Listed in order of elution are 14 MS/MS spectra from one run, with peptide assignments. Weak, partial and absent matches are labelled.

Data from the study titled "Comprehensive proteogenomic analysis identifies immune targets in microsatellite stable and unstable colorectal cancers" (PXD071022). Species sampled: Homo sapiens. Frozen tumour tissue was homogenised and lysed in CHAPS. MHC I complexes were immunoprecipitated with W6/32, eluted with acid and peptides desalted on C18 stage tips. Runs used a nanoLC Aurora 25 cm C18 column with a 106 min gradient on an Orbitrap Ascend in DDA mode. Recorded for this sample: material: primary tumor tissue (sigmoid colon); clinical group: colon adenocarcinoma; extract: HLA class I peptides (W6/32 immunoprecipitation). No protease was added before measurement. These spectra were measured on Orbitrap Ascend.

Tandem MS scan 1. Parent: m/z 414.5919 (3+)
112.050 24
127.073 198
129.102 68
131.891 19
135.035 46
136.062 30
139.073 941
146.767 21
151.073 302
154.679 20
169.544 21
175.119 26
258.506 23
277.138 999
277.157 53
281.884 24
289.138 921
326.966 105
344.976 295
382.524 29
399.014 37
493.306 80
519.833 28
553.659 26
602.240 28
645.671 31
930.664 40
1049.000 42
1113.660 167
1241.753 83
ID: no confident match

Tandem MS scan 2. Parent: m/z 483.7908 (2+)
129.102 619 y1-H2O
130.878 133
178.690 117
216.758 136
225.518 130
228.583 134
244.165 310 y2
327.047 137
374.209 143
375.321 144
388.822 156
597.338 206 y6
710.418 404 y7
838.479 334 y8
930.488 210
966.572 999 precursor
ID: KQLGPAQPK
Reliability: likely, 70%
Also possible: KQLHIAEK - long shot, 25%
More than one peptide fits the precursor and some of the fragments.

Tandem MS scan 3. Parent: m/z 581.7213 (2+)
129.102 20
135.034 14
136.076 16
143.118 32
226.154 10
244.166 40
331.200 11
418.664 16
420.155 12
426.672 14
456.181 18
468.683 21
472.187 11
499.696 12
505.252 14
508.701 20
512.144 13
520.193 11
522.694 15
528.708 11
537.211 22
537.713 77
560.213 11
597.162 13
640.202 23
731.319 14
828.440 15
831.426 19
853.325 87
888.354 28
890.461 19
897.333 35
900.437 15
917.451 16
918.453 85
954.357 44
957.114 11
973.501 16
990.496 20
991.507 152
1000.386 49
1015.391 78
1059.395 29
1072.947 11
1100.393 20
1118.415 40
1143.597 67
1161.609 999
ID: no peptide assigned

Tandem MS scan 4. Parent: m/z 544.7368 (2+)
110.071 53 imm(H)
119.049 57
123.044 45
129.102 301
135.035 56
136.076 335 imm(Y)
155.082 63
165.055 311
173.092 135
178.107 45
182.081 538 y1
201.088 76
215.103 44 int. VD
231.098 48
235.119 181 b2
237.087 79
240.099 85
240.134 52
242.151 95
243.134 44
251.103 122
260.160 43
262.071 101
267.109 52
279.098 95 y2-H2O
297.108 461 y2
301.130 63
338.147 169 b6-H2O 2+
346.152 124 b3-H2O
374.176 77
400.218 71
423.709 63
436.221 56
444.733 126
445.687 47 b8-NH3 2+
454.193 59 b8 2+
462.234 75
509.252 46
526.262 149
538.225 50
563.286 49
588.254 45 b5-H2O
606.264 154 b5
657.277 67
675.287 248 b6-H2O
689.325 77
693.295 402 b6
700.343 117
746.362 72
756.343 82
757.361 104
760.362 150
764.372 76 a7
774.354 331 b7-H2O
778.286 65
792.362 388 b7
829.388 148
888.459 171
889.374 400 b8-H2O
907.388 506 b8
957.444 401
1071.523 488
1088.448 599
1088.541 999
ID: HPEQNSVDY
Reliability: very likely, 90%
Likely co-fragmented peptide: AEKAYHEQL (2+, m/z 544.77): 201.088 b2 | 260.160 y2 | 400.218 b4 | 526.262 y4 | 563.286 b5 | 689.325 y5 | 700.343 b6 | 760.362 y6 | 829.388 b7 | 888.459 y7 | 957.444 b8

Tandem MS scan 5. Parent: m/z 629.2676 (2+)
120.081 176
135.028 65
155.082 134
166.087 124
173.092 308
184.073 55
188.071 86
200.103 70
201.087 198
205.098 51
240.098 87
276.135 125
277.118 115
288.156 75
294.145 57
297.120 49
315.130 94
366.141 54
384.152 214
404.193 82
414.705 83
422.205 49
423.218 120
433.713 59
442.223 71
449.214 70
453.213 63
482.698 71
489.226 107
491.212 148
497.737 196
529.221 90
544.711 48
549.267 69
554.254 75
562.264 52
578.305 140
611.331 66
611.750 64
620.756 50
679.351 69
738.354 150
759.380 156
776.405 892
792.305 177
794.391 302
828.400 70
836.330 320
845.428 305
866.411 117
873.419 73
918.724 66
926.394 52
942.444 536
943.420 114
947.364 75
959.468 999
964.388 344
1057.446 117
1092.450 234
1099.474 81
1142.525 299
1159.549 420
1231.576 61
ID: not identified

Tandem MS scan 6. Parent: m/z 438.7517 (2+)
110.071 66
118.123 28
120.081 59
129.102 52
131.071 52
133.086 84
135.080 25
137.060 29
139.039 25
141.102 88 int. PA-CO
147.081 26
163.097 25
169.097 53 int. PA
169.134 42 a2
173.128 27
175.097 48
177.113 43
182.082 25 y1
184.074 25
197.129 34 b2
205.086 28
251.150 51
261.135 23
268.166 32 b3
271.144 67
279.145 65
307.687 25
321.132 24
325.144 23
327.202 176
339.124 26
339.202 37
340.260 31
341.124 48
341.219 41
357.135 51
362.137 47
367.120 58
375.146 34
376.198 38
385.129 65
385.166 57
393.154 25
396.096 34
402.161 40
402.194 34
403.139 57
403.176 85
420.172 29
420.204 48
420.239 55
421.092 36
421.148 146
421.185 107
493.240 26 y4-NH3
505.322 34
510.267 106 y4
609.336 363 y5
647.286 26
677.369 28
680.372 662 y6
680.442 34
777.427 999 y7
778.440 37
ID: VPAVTRAY
Reliability: very likely, 95%

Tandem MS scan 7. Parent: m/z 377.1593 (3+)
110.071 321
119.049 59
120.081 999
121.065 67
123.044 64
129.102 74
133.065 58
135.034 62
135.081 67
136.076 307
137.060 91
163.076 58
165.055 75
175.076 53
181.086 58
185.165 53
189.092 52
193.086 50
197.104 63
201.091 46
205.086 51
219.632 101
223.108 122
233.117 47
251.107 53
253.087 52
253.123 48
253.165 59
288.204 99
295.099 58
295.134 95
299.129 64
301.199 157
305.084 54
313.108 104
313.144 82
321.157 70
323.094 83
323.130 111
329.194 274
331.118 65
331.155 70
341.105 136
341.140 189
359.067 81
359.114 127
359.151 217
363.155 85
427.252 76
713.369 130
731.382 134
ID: unknown

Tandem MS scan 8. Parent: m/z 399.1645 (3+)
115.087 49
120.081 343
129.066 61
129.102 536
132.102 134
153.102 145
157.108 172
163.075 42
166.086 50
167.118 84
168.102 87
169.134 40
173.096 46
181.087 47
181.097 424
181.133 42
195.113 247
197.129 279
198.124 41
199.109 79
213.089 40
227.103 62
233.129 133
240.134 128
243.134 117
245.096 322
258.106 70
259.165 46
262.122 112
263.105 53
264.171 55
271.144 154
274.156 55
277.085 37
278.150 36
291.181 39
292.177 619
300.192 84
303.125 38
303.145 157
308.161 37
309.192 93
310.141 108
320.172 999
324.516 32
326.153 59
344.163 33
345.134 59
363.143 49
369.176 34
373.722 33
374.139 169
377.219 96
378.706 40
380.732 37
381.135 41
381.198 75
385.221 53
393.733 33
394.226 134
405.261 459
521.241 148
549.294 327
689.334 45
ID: unidentified

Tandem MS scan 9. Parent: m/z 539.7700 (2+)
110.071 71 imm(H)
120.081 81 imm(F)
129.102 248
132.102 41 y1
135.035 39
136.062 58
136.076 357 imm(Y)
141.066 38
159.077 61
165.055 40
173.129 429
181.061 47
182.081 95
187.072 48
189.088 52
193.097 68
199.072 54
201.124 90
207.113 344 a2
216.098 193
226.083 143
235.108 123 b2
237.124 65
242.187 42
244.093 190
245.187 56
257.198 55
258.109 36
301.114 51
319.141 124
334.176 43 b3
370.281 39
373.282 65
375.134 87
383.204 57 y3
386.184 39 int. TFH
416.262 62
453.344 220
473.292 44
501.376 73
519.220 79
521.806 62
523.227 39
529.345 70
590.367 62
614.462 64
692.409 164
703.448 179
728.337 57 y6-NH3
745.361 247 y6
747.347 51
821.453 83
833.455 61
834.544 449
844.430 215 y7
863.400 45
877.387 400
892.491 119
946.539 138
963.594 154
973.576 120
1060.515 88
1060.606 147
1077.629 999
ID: AYVNTFHNI
Reliability: likely, 65%
Also possible: none of these - long shot, 35%
Likely co-fragmented peptide: NEGYIKKLL (2+, m/z 539.32): 244.093 b2 | 245.187 y2 | 301.114 b3 | 373.282 y3 | 501.376 y4 | 614.462 y5 | 833.455 b7 | 834.544 y7 | 946.539 b8 | 963.594 y8

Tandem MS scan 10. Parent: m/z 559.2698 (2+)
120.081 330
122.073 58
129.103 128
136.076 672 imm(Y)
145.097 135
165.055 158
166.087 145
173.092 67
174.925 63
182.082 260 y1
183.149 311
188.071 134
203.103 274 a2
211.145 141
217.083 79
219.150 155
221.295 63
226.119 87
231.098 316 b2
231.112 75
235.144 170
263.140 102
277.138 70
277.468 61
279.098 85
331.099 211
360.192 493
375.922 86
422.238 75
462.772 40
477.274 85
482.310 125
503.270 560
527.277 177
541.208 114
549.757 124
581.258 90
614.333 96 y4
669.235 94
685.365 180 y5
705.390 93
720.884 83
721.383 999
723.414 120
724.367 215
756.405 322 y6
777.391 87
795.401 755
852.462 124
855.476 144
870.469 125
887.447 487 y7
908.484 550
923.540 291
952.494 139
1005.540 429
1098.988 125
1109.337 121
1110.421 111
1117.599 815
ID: TEMAAYRLY
Reliability: very likely, 95%
Likely co-fragmented peptide: IPIAGRDITY (2+, m/z 559.81): 211.145 b2 | 723.414 b7 | 724.367 y6 | 795.401 y7 | 908.484 y8 | 1005.540 y9

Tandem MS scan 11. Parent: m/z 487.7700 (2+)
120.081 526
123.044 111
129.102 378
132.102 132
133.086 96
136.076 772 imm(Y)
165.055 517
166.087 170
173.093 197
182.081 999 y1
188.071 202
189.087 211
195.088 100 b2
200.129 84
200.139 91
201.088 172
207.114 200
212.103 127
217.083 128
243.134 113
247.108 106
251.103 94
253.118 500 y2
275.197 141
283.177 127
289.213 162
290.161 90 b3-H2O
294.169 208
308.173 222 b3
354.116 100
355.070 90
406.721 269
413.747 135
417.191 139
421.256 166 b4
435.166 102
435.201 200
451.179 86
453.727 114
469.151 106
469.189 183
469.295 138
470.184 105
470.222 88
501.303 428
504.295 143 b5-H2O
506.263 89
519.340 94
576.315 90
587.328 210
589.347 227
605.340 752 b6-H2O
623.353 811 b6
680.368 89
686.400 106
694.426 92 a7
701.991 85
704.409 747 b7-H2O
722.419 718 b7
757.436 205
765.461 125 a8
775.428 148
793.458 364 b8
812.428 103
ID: HGLLTTVAY
Reliability: very likely, 95%

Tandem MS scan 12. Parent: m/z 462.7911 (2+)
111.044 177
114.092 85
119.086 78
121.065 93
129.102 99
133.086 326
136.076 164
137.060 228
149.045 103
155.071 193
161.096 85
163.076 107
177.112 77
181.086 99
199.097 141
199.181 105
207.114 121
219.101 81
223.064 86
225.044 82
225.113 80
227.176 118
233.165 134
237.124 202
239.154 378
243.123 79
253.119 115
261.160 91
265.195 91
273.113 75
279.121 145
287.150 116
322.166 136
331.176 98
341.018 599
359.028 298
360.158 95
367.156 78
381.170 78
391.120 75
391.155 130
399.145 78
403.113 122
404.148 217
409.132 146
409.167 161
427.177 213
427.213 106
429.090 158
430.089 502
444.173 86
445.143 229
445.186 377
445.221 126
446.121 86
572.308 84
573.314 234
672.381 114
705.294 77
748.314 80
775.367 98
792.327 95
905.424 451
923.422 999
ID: unknown

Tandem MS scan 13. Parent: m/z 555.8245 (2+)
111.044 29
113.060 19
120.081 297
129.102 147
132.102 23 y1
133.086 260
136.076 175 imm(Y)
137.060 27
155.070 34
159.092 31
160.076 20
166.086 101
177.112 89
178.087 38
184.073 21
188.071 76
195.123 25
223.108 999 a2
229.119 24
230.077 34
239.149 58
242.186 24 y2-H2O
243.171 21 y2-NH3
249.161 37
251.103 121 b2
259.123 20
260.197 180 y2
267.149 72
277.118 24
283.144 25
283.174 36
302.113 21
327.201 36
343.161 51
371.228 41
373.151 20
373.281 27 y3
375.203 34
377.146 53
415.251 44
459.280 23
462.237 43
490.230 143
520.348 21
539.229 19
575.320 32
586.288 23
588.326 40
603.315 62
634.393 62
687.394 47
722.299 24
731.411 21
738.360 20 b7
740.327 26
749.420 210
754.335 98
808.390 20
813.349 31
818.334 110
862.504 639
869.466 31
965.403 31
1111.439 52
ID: SYLSSLSLKL
Reliability: toss-up, 40%
Also possible: none of these - toss-up, 60%
Likely co-fragmented peptide: SYLDNFIKI (2+, m/z 556.80): 520.348 y4 | 634.393 y5 | 740.327 b6 | 749.420 y6 | 862.504 y7

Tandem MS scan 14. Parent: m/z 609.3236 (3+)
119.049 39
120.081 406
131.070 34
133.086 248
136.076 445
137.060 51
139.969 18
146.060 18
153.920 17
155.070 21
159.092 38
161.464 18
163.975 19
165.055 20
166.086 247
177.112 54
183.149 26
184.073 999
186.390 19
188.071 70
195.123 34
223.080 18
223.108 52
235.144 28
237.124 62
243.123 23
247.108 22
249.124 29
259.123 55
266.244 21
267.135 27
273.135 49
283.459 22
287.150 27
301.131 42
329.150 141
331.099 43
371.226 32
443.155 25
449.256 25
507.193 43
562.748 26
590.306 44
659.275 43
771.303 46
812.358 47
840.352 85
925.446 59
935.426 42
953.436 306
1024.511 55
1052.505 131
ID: none found